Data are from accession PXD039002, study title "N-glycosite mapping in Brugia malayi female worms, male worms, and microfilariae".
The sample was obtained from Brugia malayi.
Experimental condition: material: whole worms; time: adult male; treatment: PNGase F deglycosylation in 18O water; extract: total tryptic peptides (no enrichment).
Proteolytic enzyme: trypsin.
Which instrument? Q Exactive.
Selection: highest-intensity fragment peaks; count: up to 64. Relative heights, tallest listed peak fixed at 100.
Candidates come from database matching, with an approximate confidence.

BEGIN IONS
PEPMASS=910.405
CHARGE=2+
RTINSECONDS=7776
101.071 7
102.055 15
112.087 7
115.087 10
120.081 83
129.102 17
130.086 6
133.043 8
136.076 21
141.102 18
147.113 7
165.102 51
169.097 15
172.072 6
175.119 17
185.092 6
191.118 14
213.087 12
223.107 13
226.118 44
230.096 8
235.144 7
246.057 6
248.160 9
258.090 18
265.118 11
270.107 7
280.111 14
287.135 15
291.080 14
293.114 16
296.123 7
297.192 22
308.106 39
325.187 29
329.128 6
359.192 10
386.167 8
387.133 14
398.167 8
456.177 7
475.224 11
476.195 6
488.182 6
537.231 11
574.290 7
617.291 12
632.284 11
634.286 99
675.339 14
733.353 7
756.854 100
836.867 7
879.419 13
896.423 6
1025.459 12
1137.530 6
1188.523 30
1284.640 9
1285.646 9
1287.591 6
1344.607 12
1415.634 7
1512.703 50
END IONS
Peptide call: FC(+57.02)PAGVYEYVPC(+57.02)ETK, high
Modified residues: carbamidomethylation on C2 and carbamidomethylation on C12; Formula: C82H118N18O25S2; Share of listed intensity explained: 72%; Bonds covered: 12 of 14; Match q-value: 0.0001; Residues whose order the peaks leave open: P3-A4, C12-E13
Peak assignments:
102.055  immonium E
120.081  immonium F
129.102  y1-H2O
130.086  y1-NH3
133.043  immonium C(cam)
136.076  immonium Y
141.102  PA-CO internal
147.113  y1
169.097  PA internal
226.118  PAG internal
230.096  C(+57.02)P-CO internal
248.160  y2
258.090  C(+57.02)P internal
265.118  YE-CO internal
280.111  a2
293.114  YE internal
308.106  b2
325.187  PAGV internal
329.128  C(+57.02)PA internal
359.192  y3-H2O
387.133  PC(+57.02)E internal
456.177  YEY internal
476.195  b4
488.182  PC(+57.02)ET internal
537.231  y4
617.291  PAGVYE internal
632.284  b6
634.286  y5
733.353  y6
756.854  y13++
836.867  y14++
896.423  y7
1025.459  y8
1188.523  y9
1287.591  y10
1344.607  y11
1512.703  y13